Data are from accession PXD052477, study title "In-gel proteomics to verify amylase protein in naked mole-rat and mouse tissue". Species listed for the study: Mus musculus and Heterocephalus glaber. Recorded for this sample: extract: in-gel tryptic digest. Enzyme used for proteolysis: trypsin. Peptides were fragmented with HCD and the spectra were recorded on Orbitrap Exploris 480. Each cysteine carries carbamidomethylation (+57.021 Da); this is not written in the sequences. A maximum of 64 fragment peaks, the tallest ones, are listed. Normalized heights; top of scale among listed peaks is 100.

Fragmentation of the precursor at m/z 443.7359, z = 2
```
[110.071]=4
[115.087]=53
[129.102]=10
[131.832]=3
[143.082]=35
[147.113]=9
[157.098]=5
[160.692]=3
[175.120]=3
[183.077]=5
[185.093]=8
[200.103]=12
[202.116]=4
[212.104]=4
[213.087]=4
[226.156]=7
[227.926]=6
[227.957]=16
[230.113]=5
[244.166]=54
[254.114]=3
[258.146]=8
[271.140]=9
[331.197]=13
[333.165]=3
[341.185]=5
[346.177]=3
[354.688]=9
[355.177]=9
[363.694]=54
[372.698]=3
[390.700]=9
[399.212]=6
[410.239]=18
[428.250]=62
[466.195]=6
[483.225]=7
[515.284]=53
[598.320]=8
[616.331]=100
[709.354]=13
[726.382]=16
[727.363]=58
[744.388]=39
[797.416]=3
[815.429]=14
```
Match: AAQTSPSPK
Reliability: almost certain
Modifications: none | Monoisotopic mass: 885.4556 Da | Precursor mass error: +1.9 ppm | Intensity explained: 86% | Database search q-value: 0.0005 | Protein's organism: Heterocephalus glaber | Specificity: one end was not made by the enzyme | Stretches of unproven order: none
Fragment matches: [(616.331, "y6"), (428.250, "y4"), (727.363, "y7-NH3"), (363.694, "y7-H2O++"), (244.166, "y2"), (515.284, "y5"), (115.087, "a2"), (744.388, "y7"), (143.082, "b2"), (410.239, "y4-H2O"), (726.382, "y7-H2O"), (815.429, "y8"), (331.197, "y3"), (200.103, "internal-AQ"), (129.102, "y1-H2O"), (147.113, "y1"), (271.140, "b3"), (258.146, "y5++"), (185.093, "internal-SP"), (598.320, "y6-H2O"), (226.156, "y2-H2O"), (399.212, "y8-H2O++"), (230.113, "internal-QT"), (157.098, "internal-SP-CO"), (212.104, "internal-QT-H2O"), (372.698, "y7++"), (254.114, "b3-NH3"), (797.416, "y8-H2O")]